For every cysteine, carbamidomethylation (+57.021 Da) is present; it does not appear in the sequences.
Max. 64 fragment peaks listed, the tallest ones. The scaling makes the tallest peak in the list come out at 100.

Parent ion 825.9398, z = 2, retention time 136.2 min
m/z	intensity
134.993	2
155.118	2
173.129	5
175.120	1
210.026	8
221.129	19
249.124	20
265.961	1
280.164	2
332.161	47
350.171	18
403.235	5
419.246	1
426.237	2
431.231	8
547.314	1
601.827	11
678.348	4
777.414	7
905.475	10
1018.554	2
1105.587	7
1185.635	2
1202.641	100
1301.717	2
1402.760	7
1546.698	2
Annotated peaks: 1202.641 y10; 332.161 b3-H2O; 249.124 b2; 221.129 a2; 350.171 b3; 601.827 y10++; 905.475 y7; 431.231 b4-H2O; 1402.760 y12; 1105.587 y9; 777.414 y6; 678.348 y5; 1018.554 y8; 1301.717 y11; 426.237 internal PSIQ; 175.120 y1; 419.246 y3
First choice: TFTVPSIQVMQLMR [0.99]
Molecular formula: C73H123N19O20S2
Monoisotopic mass: 1649.8633 Da
Mass error: +1.0 ppm
Taxon: Trypanosoma cruzi
Observed mass: 1649.865 Da
Order taken from the database: T1-F2, M10-Q11, L12-M13

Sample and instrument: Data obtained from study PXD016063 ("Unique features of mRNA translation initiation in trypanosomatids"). Organisms in this study: Leishmania tarentolae and Trypanosoma cruzi strain CL Brener. Cleaved with trypsin. Which instrument? Q Exactive.